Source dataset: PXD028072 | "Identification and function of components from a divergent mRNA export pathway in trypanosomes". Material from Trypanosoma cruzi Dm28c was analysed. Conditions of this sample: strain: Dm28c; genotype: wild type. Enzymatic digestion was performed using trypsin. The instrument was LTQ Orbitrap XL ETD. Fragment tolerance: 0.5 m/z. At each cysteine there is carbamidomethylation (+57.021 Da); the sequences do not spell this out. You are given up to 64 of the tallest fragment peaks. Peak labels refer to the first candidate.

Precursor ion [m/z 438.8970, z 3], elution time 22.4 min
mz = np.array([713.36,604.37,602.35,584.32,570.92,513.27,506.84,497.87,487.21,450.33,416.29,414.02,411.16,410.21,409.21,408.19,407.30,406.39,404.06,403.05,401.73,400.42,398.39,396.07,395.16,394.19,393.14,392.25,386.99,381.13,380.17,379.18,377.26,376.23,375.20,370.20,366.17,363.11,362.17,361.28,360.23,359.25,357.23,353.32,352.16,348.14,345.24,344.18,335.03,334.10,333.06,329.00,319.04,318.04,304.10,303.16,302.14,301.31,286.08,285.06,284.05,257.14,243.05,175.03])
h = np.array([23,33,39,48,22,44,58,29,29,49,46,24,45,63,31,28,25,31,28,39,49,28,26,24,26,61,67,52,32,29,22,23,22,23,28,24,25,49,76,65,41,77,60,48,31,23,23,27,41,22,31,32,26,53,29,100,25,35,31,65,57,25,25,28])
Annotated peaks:
175.03 y1
257.14 a2 or b4^2
303.16 y2
348.14 b6-18^2
357.23 b6^2
366.17 y6^2
401.73 y7^2
416.29 y3
450.33 b8^2
487.21 y4
497.87 b9-18^2
506.84 b9^2
513.27 b4
570.92 b10^2 or y10-18^2
584.32 b5
602.35 y5
713.36 b6
Proposed peptides:
  RQEVAEDAIQR, probability 0.99
Theoretical neutral mass: 1313.6688 Da | Mass error: +0.3 ppm | Explained intensity: 29% | Organism: Trypanosoma cruzi | Residues whose order the peaks leave open: R1-V4